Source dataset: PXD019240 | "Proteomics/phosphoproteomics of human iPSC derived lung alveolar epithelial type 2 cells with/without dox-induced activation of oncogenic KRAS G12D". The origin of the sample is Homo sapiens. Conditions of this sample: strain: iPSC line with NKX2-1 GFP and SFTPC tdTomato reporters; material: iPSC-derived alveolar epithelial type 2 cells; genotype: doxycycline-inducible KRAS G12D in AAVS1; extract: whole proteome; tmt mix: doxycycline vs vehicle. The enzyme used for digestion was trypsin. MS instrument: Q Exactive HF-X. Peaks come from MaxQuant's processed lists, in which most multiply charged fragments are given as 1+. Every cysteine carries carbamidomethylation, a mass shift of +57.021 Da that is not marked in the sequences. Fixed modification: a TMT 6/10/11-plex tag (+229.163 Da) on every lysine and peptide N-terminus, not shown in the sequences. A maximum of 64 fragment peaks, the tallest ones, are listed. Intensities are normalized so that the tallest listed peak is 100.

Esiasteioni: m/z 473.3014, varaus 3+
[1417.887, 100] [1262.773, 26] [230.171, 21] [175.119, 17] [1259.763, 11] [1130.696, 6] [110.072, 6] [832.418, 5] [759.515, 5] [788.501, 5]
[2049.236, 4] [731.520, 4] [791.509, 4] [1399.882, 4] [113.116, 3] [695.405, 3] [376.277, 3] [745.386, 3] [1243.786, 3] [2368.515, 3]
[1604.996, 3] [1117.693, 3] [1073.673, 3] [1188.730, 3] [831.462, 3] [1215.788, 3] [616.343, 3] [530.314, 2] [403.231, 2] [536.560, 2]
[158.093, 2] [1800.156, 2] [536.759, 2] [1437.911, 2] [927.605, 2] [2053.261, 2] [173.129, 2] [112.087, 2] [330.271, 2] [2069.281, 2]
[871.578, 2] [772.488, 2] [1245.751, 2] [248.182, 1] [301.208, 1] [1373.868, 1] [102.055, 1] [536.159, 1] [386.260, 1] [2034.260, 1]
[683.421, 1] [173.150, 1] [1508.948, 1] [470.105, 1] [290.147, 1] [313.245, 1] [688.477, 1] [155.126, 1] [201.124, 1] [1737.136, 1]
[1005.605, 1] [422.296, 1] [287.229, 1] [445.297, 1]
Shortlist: {"ATQVSKGIR": "high, 90%"}
Modifications: only the fixed ones
Monoisotopic mass: 1416.8818 Da
Error: +0.4 ppm
Intensity explained: 53%
Backbone bonds with an ion: 5 of 8
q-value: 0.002
Order not fixed by the main ion series: T2-Q3, V4-K6
Annotation: 1417.887 (prec), 230.171 (intact tag), 175.119 (y1), 1130.696 (b7), 1243.786 (b8), 1117.693 (y8), 1073.673 (b6), 1215.788 (a8), 530.314 (b3), 158.093 (y1-NH3), 112.087 (imm. R-NH3), 772.488 (y5-NH3), 301.208 (b1), 386.260 (y5-H2O(2+))